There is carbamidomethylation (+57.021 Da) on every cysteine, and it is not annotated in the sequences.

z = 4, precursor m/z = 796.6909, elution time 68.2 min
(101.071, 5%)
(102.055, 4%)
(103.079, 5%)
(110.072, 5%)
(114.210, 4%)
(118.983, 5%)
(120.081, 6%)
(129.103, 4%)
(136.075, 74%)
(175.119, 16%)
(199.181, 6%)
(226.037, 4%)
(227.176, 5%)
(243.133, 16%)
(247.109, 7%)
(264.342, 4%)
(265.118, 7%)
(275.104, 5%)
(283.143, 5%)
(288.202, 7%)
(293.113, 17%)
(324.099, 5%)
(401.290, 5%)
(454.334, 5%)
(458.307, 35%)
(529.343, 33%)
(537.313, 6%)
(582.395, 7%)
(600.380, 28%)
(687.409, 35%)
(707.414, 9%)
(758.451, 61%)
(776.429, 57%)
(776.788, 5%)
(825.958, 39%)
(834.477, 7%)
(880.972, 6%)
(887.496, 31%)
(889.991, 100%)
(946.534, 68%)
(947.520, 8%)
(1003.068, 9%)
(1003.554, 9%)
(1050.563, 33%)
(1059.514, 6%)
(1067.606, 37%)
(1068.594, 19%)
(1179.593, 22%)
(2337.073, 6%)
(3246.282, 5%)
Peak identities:
y1 +R 175.12
y2 +I 288.20
y3 +L 401.29
y4 +G 458.31
y5 +A 529.34
y6 +A 600.38
y7 +S 687.41
y8 +A 758.45
y9 +E 887.50
y10 +Y 1050.56
y11 +E 1179.59
b4 454.33
b5 +Q 582.40
b14 2+ 776.43
b15 2+ +V 825.96
b16 2+ +Q 889.99
b17 2+ +L 946.53
b18 2+ +L 1003.07
b19 2+ +E 1067.61
b16-H2O 2+ 880.97
int. LI-CO 199.18
int. LI 227.18
int. LE 243.13
int. EY-CO 265.12
int. EY-H2O 275.10
int. EY 293.11
Imm-Q 101.07
Imm-E 102.06
Imm-Y 136.08
Interpretation: KLIVQPNTRLEGSDVQLLEYEASAAGLIR
Confidence in the match: firm
Mods: none
Error: +1.4 ppm
Share of listed intensity explained: 85%
Cleavages seen: 17 of 28
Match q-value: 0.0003
Protein match: Dipeptidyl peptidase 3 (DPP3, Q9NY33)
Protein positions: 670-698
Organism: Homo sapiens

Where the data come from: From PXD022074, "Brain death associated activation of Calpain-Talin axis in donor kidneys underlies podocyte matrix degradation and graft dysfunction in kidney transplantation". Sampled organism(s): Homo sapiens. Digestion was done with trypsin. Data were collected on Q Exactive HF.